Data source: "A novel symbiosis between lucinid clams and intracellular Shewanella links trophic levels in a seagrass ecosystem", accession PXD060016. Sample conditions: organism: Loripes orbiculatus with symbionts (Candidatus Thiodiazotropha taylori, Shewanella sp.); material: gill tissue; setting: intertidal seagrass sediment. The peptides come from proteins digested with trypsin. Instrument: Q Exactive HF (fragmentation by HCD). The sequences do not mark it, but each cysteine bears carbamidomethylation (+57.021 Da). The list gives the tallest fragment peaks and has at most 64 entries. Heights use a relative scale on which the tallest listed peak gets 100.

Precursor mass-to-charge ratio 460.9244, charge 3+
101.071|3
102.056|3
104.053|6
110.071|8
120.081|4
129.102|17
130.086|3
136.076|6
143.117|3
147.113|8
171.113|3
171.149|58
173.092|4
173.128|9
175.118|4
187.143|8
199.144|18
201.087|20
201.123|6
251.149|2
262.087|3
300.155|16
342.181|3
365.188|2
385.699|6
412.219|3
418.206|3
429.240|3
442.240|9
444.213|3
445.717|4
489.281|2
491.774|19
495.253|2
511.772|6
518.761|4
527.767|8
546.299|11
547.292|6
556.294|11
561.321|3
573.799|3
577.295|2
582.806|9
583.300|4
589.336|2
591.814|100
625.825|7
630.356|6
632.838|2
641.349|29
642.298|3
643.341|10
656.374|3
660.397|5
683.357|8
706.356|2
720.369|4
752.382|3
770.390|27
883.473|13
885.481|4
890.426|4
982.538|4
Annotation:
mz,ion
147.113,y1 +K
489.281,y4 +RGE
546.299,y5 +G
683.357,y6 +H
342.181,y6²⁺
770.390,y7 +S
385.699,y7²⁺
883.473,y8 +I
442.240,y8²⁺
982.538,y9 +V
491.774,y9²⁺
556.294,y10²⁺ +E
591.814,y11²⁺ +A
641.349,y12²⁺ +V
199.144,b2 +VV
129.102,y1-H2O
130.086,y1-NH3
752.382,y7-H2O
547.292,y10-H2O²⁺
582.806,y11-H2O²⁺
583.300,y11-NH3²⁺
632.838,y12-NH3²⁺
171.149,a2
143.117,int. VA-CO
171.113,int. VA
173.092,int. AE-CO
173.128,int. IS-CO
201.087,int. AE
201.123,int. IS
300.155,int. VAE
102.056,E immonium
110.071,H immonium
Peptide: VVAEVISHGRGEK (confidence 0.99)
Modified residues: none; Molecular formula: C59H101N19O19; Monoisotopic mass: 1379.7521 Da; Share of listed intensity explained: 77%; Bonds covered: 10 of 12; Observed mass: 1379.751 Da; Order not shown by the fragments: R10-E12